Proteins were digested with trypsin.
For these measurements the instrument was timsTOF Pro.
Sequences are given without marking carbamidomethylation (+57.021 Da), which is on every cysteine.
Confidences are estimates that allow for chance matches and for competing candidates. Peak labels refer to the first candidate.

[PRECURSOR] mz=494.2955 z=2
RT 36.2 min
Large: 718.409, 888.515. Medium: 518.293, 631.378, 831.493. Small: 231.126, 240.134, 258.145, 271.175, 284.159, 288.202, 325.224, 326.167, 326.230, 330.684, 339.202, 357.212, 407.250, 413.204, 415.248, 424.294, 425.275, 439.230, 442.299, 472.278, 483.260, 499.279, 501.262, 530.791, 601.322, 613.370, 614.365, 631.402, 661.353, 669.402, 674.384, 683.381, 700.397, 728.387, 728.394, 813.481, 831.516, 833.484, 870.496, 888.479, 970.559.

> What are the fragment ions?
y2 288.202 | y4 518.293 | y5 631.378 | y6 718.409 | y7 831.493 | y8 888.515 | b4 357.212 | y2-NH3 271.175 | y4-NH3 501.262 | y5-H2O 613.370 | y7-H2O(2+) 407.250 | y8-H2O 870.496 | b4-H2O 339.202 | internal GLS-H2O 240.134 | internal GLS 258.145

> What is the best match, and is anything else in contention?
VGLSLTEIR
Probability: 99%

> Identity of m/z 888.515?
The ion at m/z 888.515 is y8, corresponding to the last 8 residues (GLSLTEIR), charge 1+.

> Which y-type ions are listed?
y2, y4, y5, y6, y7 and y8.